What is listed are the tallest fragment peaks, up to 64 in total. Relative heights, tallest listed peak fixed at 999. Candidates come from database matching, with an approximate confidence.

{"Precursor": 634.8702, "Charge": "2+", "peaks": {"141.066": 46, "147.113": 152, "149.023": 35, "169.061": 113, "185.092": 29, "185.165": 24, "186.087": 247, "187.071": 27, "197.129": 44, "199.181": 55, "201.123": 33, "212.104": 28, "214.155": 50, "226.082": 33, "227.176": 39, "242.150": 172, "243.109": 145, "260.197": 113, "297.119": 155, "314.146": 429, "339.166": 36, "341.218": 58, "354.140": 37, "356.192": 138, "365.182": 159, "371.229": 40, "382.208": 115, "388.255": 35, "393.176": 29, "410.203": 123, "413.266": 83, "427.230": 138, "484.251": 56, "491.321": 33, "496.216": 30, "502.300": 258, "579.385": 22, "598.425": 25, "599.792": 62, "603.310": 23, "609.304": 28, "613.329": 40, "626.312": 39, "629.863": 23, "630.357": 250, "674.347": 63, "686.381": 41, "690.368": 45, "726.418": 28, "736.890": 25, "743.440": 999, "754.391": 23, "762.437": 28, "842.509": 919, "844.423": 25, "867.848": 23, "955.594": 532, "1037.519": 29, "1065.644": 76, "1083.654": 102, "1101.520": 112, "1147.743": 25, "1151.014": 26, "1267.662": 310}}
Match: ANQLVLQNQLK (near certain)
Mods: none
Mass error: +0.8 ppm
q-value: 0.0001
Protein: BRCA1-associated protein (Brap, Q99MP8)
Location: 498-508
Fragment matches: y1 at 147.113, b2-NH3 at 169.061, b2 at 186.087, QL-CO internal at 214.155, QL internal at 242.150, NQ internal at 243.109, y2 at 260.197, b3-NH3 at 297.119, b3 at 314.146, QLV internal at 341.218, NQL internal at 356.192, y3-NH3 at 371.229, y3 at 388.255, b4-NH3 at 410.203, b4 at 427.230, LQNQ internal at 484.251, y4 at 502.300, y5-NH3 at 613.329, y5 at 630.357, y6-NH3 at 726.418, y6 at 743.440, y7 at 842.509, y8 at 955.594, y9 at 1083.654

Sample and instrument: organism=Mus musculus. Recorded for this sample: material: RNA pull-down eluate from differentiated neuronal cell lysate; extract: desthiobiotinylated RNA affinity purification. The sample was digested using trypsin. MS instrument: Q Exactive HF. Note that fragments of known charge are reported as if singly charged.